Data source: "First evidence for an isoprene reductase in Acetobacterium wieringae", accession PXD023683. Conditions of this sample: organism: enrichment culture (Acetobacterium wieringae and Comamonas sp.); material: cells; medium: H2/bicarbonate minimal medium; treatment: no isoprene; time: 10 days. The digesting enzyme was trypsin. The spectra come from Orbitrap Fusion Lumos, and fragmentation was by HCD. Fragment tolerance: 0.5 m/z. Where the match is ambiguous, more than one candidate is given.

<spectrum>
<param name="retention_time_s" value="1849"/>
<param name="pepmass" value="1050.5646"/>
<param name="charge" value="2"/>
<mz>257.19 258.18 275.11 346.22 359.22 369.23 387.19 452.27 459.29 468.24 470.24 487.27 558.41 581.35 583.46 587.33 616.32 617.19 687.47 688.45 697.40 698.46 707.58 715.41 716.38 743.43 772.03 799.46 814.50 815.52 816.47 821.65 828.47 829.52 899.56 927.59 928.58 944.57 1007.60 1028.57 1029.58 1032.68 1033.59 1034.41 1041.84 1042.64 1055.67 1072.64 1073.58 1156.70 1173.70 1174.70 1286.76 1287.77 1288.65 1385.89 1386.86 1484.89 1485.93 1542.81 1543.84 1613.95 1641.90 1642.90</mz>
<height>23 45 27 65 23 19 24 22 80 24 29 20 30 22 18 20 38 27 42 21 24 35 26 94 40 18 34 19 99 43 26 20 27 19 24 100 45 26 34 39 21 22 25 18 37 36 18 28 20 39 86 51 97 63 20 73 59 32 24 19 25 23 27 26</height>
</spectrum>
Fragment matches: [(275.11, "y2+ +QK"), (346.22, "y3+ +A"), (459.29, "y4+ +L"), (558.41, "y5+ +V"), (687.47, "y6+ +E"), (816.47, "y7+ +E"), (944.57, "y8+ +Q"), (1072.64, "y9+ +Q"), (1173.70, "y10+ +T"), (587.33, "y10++"), (1286.76, "y11+ +L"), (1385.89, "y12+ +V"), (1484.89, "y13+ +V"), (1613.95, "y14+ +E"), (359.22, "b3+ +KTE"), (487.27, "b4+ +Q"), (616.32, "b5+ +E"), (715.41, "b6+ +V"), (814.50, "b7+ +V"), (927.59, "b8+ +L"), (1028.57, "b9+ +T"), (1156.70, "b10+ +Q"), (707.58, "b12++ +QE"), (1542.81, "b13+ +E"), (772.03, "b13++"), (1641.90, "b14+ +V"), (821.65, "b14++"), (257.19, "y2-H2O+"), (258.18, "y2-NH3+"), (799.46, "y7-NH3+"), (1055.67, "y9-NH3+"), (470.24, "b4-NH3+"), (697.40, "b6-H2O+"), (899.56, "a8+"), (698.46, "b6-NH3+ or b12-H2O++"), (1041.84, "parent-H2O++"), (688.45, "y6+ 13C"), (716.38, "b6+ 13C"), (815.52, "b7+ 13C"), (928.58, "b8+ 13C"), (1029.58, "b9+ 13C"), (1073.58, "y9+ 13C"), (1174.70, "y10+ 13C"), (1287.77, "y11+ 13C"), (1386.86, "y12+ 13C"), (1485.93, "y13+ 13C"), (1642.90, "b14+ 13C")]
Proposed sequence: KTEQEVVLTQQEEVLAQK
Conf.: 99%
Modified residues: none | Mass error: +1.7 ppm